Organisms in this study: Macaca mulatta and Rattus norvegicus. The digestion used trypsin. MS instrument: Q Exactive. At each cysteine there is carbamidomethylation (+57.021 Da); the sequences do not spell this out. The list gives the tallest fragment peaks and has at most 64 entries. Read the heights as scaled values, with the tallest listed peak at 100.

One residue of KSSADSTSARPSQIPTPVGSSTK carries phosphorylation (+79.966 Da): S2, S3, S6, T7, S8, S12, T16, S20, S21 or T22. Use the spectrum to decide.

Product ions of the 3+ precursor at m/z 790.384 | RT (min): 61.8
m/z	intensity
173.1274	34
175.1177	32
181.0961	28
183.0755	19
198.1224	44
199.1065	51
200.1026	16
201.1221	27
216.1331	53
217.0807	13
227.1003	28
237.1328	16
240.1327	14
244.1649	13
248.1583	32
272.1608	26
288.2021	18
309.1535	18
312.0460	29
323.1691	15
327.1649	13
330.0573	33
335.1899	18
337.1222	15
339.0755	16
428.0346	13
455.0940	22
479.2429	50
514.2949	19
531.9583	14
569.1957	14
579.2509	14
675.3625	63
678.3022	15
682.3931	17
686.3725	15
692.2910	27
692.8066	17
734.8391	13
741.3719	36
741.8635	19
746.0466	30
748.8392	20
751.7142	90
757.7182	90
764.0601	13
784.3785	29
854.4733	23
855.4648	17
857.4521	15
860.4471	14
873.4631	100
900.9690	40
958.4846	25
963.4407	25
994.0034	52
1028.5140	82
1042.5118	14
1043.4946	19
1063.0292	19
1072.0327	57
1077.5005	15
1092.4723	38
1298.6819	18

The answer is S3, corresponding to KSS[+79.9663]ADSTSARPSQIPTPVGSSTK. Compatible with b2 at 216.1331 and y21²⁺ at 1077.5005: S3. Not compatible: S2. S3 fits y18²⁺ at 900.9690, y19²⁺ at 958.4846 and y20²⁺ at 994.0034; the alternative, S6, fails to. On the basis of y18²⁺ at 900.9690, y19²⁺ at 958.4846 and y20²⁺ at 994.0034, the site that fits is S3, not T7.

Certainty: good, 95%
Explained peaks:
y2: 248.1583
y3: 335.1899
y5: 479.2429
y7: 675.3625
y9: 873.4631
y13: 1298.6819
y17²⁺: 857.4521
y18²⁺: 900.9690
y19²⁺: 958.4846
y20²⁺: 994.0034
y21²⁺: 1077.5005
b2: 216.1331
b5: 569.1957
b13²⁺: 692.2910
b14²⁺: 748.8392
y21-H3PO4²⁺: 1028.5140
y22-H3PO4²⁺: 1072.0327
b2-H2O: 198.1224
b2-NH3: 199.1065
b22-H3PO4²⁺: 1063.0292
p-H3PO4³⁺: 757.7182
p-H2O³⁺: 784.3785